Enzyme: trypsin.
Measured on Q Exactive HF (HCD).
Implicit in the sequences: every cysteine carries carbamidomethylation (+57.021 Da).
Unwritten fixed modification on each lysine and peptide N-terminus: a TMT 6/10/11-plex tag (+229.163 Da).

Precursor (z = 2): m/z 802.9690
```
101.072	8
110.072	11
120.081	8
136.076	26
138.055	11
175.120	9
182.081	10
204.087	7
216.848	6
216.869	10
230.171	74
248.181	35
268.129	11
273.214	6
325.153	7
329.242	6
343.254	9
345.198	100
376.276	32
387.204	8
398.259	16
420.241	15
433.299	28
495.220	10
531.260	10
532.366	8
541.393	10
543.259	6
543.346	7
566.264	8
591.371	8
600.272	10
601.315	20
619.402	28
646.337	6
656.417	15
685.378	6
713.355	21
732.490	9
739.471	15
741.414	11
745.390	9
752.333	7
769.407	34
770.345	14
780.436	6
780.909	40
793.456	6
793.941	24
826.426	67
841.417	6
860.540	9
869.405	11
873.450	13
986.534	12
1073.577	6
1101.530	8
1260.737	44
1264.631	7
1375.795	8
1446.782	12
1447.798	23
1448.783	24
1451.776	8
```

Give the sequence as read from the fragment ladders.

The precursor has m/z 802.9690 and charge 2+, which gives a neutral mass of 1603.923 Da.

The y series goes from the C-terminus, and its starting value is water plus a proton (19.018):
y1 376.276: +357.258 = K(+229.16)
y2 433.299: +57.023 = G
y3 532.366: +99.067 = V
y4 619.402: +87.036 = S
y5 732.490: +113.088 = L/I
y6 860.540: +128.050 = Q
y? 1260.737: +400.197 = an unresolved gap
Intact peptide (MH+) less the final y ion: 344.19 = tentatively D, after taking off the terminal +229.16

We read the b series from the N-terminus, starting from a proton (1.007):
b1 345.198: +344.191 = tentatively D, after taking off the terminal +229.16
b? 531.260: +186.062 = possibly W, or A + D, or E + G (order not shown)
b? 745.390: +214.130 = possibly L/I + T (order not shown)
b? 873.450: +128.060 = Q
b? 986.534: +113.084 = L/I
b? 1073.577: +87.043 = S
Step from the last b ion to MH+ less water: 513.34 = possibly K(+229.16) + R (order not shown)

Together the steps give {344.191}{186.062}{214.130}QLSVGK, with each open stretch written as its mass. L is written for L/I.

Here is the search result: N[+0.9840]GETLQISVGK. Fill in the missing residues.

[+229.1629]-N[+0.9840] weighs 344.190, for the gap of 344.191.
GE weighs 186.064, for the gap of 186.062.
TL weighs 214.132, for the gap of 214.130.
The peptide's calculated mass is 1603.919 Da.

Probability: 99%
Fragment annotation: 376.276 y1, 433.299 y2, 532.366 y3, 619.402 y4, 732.490 y5, 860.540 y6, 1260.737 y10, 345.198 b1, 531.260 b3, 745.390 b5, 873.450 b6, 986.534 b7, 1073.577 b8, 101.072 immonium Q, 230.171 cleaved tag